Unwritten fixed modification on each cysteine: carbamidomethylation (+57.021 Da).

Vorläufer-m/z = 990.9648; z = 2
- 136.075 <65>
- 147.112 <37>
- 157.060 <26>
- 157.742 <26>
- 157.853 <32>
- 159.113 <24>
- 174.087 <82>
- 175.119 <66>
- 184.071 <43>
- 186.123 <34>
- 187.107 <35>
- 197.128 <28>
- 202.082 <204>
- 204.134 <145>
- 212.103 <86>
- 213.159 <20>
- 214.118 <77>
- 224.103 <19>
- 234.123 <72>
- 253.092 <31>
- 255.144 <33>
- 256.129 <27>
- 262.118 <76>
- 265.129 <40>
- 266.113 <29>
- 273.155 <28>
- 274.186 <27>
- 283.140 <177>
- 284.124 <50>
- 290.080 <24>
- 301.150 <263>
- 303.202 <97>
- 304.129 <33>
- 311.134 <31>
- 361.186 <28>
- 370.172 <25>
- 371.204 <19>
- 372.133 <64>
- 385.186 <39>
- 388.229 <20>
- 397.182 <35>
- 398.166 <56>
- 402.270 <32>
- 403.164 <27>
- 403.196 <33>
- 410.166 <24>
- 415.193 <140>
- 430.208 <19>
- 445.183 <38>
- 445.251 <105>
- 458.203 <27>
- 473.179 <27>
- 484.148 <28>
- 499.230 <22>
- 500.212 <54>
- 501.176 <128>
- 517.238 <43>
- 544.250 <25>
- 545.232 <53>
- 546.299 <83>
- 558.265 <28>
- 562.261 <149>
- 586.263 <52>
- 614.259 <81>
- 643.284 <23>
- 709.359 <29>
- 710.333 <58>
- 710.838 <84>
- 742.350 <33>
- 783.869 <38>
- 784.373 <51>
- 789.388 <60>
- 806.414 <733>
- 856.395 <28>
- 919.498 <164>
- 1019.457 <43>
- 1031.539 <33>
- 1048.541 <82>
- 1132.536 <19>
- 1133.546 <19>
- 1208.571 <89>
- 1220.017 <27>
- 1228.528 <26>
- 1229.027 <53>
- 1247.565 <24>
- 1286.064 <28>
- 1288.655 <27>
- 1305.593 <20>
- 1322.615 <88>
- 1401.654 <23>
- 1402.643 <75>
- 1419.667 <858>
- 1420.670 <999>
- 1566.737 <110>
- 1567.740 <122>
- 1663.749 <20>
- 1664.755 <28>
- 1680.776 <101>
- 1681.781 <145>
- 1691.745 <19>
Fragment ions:
175.119: y1 +R
274.186: y2 +V
388.229: y3 +N
445.251: y4 +G
546.299: y5 +T
709.359: y6 +Y
806.414: y7 +P
919.498: y8 +L
1048.541: y9 +E
1208.571: y10 +C
1322.615: y11 +N
1419.667: y12 +P
710.333: y12^2
1566.737: y13 +F
783.869: y13^2
1680.776: y14 +N
202.082: b2 +NS
301.150: b3 +V
415.193: b4 +N
562.261: b5 +F
371.204: y3-17
789.388: y7-17
1305.593: y11-17
1401.654: y12-18
1402.643: y12-17
1663.749: y14-17
184.071: b2-18
283.140: b3-18
284.124: b3-17
397.182: b4-18
398.166: b4-17
544.250: b5-18
545.232: b5-17
174.087: a2
273.155: a3
159.113: int SV-28
186.123: int VN-28
187.107: int SV
212.103: int PN
214.118: int VN
234.123: int NF-28
262.118: int NF
290.080: int CE
361.186: int VNF
372.133: int PNC
403.164: int CEL
501.176: int PNCE
614.259: int PNCEL
136.075: imm. Y
710.838: y12^2+i
784.373: y13^2+i
1420.670: y12+i
1567.740: y13+i
1664.755: y14-17+i
1681.781: y14+i
Plausible peptides:
1) NSVNFPNCELPYTGNVR: very high, 99%
Modifications: only the fixed ones | Formula: C85H129N25O28S | Theoretical neutral mass: 1979.9160 Da | Precursor error: -0.5 ppm | Intensity explained: 81% | Taxon: Acetivibrio thermocellus

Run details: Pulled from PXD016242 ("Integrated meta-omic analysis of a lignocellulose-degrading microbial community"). Sample conditions: organism: SEM1b microbial consortium (Ruminiclostridium thermocellum, Coprothermobacter proteolyticus, Methanothermobacter thermautotrophicus and others); material: cells from culture; medium: spruce cellulose medium; time: 18 h. Enzymatic digestion was performed using trypsin. Measured on Q Exactive (HCD).